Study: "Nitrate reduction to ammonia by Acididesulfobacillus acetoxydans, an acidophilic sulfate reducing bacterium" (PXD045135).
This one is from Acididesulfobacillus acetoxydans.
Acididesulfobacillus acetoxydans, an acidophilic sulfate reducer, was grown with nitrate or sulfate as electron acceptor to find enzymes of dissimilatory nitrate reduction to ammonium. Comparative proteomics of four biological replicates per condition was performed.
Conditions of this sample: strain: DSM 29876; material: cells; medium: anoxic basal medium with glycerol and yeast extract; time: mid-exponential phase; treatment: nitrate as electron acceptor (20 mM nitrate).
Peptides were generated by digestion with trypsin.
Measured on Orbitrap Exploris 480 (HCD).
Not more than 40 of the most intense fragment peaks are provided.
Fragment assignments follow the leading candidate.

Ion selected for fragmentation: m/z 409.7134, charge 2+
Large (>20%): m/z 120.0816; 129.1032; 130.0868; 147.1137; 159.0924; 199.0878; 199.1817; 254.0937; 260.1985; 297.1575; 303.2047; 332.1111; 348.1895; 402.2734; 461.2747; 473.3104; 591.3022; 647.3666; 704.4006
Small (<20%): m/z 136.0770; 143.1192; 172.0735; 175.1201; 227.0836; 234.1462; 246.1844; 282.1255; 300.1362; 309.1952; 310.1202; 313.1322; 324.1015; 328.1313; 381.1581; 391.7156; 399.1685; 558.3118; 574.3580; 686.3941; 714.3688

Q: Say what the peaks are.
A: {"y1-H2O": 129.1032, "y1-NH3": 130.0868, "y1": 147.1137, "imm(W)": 159.0924, "b2": 172.0735, "y2": 234.1462, "y3": 348.1895, "y4": 461.2747}

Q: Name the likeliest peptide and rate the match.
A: NGWLNSK (confidence 0.99)

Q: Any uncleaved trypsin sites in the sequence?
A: None.

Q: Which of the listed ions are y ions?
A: y1, y2, y3 and y4.

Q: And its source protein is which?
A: Ribonuclease H (rnhA, A0A8S0W4J3), residues 89 to 95.

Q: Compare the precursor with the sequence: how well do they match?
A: The calculated value is m/z 409.7114, and the resulting error is +4.9 ppm.